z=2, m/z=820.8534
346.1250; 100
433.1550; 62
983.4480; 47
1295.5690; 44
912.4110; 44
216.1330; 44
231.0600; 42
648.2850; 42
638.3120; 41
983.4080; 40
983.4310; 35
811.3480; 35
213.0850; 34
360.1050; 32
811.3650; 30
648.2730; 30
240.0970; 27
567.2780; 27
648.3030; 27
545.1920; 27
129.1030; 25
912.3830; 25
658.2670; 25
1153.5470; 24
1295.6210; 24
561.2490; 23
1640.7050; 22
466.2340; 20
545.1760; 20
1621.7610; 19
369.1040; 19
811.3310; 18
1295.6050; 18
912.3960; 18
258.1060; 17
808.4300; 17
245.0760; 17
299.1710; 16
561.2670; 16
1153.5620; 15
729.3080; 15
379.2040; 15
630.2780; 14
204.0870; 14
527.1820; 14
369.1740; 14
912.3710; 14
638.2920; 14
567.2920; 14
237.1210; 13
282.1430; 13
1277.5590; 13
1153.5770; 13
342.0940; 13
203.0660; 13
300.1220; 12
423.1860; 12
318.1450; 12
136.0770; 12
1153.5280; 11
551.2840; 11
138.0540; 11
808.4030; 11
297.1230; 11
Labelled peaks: Y immonium at 136.08, a2 at 203.07, b2 at 231.06, internal-QGL at 299.17, b3-H2O at 342.09, y3 at 346.13, b3 at 360.11, internal-ATYS at 423.19, y4 at 433.16, b5-H2O at 527.18, b5 at 545.18, y5 at 561.25, y6-H2O at 630.28, y6 at 648.29, b6 at 658.27, b7 at 729.31, y7 at 811.35, y8 at 912.40, y9 at 983.43, y11 at 1153.53, b12-H2O at 1277.56, b12 at 1295.57
Assignment: DDEQGLATYSKSPDD
Conf.: 0.99
Modifications: none
Formula: C67H101N17O31
Precursor error: +4.5 ppm
Intensity explained: 40%
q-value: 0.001
Organism: Homo sapiens
Observed mass: 1639.692 Da
Residues the ladder does not order: P13-D15

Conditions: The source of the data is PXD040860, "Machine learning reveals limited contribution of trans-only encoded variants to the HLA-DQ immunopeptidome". Source organism: Homo sapiens. Conditions of this sample: run type: fraction series; strain: IHW09090; material: HLA-homozygous B lymphoblastoid cells; medium: RPMI with 15% fetal bovine serum and sodium pyruvate; extract: HLA-DQ-bound peptides (SPVL3 antibody affinity eluate); fraction: RP-HPLC fraction 17. A protease was not used on the sample before the peptides were measured. The data come from TripleTOF 5600.